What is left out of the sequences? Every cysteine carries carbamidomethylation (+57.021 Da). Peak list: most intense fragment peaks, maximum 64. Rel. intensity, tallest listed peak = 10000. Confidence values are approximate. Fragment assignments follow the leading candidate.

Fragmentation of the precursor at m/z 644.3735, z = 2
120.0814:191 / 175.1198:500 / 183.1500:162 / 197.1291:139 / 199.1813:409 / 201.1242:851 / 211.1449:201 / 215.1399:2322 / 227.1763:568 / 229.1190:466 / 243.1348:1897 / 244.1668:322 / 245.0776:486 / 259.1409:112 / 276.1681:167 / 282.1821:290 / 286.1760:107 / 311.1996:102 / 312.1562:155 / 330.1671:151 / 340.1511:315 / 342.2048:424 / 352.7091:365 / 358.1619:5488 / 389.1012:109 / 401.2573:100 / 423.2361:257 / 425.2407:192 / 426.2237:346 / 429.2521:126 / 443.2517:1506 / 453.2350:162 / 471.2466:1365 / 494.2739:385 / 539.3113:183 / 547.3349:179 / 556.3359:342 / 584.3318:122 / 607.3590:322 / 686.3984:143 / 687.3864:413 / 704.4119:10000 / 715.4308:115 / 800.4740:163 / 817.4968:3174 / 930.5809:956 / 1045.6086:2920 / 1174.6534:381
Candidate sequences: unidentified

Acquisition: The specimen is from Homo sapiens. The digesting enzyme was trypsin. The instrument in this experiment was Q Exactive; ions were fragmented by HCD.